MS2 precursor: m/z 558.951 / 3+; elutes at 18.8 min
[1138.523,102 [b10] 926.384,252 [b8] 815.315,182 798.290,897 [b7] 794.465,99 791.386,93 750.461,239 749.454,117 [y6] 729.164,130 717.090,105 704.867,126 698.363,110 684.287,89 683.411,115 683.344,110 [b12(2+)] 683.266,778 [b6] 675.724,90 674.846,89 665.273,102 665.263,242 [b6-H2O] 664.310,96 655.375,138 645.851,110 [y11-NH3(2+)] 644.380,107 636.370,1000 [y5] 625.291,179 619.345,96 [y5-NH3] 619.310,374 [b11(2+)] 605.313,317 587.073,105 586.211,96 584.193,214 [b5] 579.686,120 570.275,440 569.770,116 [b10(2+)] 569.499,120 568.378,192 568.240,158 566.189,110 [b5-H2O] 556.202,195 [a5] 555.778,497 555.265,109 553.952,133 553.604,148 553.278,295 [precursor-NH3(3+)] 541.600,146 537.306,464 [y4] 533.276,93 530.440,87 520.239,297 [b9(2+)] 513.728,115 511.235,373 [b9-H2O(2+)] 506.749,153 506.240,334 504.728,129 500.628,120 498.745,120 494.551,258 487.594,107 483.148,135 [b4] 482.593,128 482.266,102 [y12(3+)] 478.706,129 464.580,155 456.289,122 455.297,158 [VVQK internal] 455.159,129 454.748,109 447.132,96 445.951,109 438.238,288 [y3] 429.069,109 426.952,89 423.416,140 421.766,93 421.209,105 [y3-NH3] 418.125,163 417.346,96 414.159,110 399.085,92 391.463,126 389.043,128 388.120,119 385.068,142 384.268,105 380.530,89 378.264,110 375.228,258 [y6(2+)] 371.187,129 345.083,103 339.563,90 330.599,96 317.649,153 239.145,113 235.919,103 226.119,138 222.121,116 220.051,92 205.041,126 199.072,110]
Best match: DDHDTVDKIVVQKY (almost certain)
Modified residues: none
Molecular formula: C73H115N19O26
Theoretical neutral mass: 1673.8261 Da
Bonds covered: 10 of 13
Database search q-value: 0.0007

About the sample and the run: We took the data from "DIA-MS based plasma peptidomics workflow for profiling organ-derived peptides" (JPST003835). Source species: Mus musculus. Conditions of this sample: material: plasma; extract: endogenous peptide extract. The peptides were analyzed without enzymatic digestion. Acquisition instrument: timsTOF HT.